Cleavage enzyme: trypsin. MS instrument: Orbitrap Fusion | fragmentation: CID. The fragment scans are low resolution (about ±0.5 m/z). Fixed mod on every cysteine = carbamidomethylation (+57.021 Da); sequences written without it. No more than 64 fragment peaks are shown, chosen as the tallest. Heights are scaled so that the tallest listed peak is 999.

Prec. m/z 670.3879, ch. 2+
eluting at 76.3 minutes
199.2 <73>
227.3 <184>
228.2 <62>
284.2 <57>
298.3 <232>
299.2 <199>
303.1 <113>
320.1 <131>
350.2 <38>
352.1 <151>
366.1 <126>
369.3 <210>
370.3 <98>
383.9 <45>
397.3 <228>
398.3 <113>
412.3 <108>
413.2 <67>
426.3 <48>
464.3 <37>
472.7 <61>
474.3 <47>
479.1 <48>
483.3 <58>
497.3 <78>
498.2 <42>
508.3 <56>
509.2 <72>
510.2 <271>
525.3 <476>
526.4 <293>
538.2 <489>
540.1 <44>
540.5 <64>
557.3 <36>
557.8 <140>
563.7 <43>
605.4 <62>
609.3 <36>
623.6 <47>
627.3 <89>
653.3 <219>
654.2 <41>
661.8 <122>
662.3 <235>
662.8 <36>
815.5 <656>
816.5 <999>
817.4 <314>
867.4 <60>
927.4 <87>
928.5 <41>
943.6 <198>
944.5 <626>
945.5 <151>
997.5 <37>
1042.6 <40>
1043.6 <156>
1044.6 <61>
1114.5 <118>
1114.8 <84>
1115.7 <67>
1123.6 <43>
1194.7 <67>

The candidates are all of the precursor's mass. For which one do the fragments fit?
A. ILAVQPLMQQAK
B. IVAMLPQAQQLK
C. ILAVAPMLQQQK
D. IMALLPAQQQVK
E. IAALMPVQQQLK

The peptide is ILAVQPLMQQAK (A). b and y ions matched to peaks: 11 for A, 1 for B, 7 for C, 0 for D and 1 for E.

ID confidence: confident, 99%
Matched peaks: 199.2 a2 | 227.3 b2 | 298.3 b3 | 369.3 a4 | 397.3 b4 | 474.3 y4 | 508.3 b5-NH3 | 525.3 b5 | 557.3 y10++ | 815.5 y7 | 943.6 y8 | 1042.6 y9